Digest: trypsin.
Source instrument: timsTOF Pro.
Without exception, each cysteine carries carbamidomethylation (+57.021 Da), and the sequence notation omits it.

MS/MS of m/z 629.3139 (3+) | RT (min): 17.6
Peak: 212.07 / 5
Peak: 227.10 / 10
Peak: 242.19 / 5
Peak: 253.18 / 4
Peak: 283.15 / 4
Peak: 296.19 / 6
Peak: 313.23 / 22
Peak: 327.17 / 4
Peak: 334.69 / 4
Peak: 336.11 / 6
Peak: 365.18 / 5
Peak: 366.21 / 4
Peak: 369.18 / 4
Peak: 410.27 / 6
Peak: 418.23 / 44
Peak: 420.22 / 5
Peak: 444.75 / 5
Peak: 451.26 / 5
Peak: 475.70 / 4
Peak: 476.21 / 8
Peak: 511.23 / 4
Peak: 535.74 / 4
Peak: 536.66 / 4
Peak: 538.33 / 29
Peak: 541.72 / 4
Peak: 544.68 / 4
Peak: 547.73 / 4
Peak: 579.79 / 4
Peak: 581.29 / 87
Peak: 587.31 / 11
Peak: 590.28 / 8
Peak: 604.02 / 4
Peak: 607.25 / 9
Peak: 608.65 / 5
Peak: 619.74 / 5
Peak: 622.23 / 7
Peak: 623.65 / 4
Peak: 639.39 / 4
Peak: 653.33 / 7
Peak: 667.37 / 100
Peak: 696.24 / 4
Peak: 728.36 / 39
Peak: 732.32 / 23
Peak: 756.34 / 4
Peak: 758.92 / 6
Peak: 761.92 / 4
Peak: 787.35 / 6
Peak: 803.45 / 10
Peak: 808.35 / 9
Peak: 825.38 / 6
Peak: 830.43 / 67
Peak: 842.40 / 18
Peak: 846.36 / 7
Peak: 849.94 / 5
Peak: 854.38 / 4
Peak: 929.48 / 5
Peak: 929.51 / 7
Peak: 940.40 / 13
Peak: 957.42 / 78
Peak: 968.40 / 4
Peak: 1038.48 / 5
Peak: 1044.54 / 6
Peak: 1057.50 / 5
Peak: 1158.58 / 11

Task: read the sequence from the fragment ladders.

Charge 3+ and m/z 629.3139 put the neutral mass of the precursor at 1884.920 Da.

Beginning at water plus a proton (19.018), read the y ions from the C-terminus:
y 418.23: +399.21 = an unresolved gap
y 581.29: +163.06 = Y
y 728.36: +147.07 = F
y 842.40: +114.04 = N
y 957.42: +115.02 = D
Last y -> MH+ (whole peptide): 928.51 = an unresolved gap

Take a proton (1.007) as the start and read the b series from the N-terminus:
b2 242.19: +241.18 = a gap that could be K + L/I
b3 313.23: +71.04 = A
b4 410.27: +97.04 = P
b5 538.33: +128.06 = Q
b6 667.37: +129.04 = E
b7 830.43: +163.06 = Y
b8 929.51: +99.08 = V
b9 1044.54: +115.03 = D
b10 1158.58: +114.04 = N

These steps get as far as [gap 241.18]APQEYVDNFY[gap 399.21], leaving the gaps open.

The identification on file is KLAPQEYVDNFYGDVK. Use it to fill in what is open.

241.18 Da is KL, whose residues add up to 241.179.
399.21 Da is GDVK, whose residues add up to 399.212.
Total: 1884.926 Da calculated, 1884.920 Da from the precursor.

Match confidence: 99%
What each peak is:
242.19,b2
296.19,b3-NH3
313.23,b3
410.27,b4
418.23,y4
476.21,VDNF internal
538.33,b5
579.79,b10^2
581.29,y5
623.65,precursor-NH3^3
653.33,b11^2
667.37,b6
728.36,y6
732.32,PQEYVD internal
787.35,y13^2
825.38,y7-NH3
830.43,b7
842.40,y7
929.51,b8
940.40,y8-NH3
957.42,y8
1038.48,y9-H2O
1044.54,b9
1158.58,b10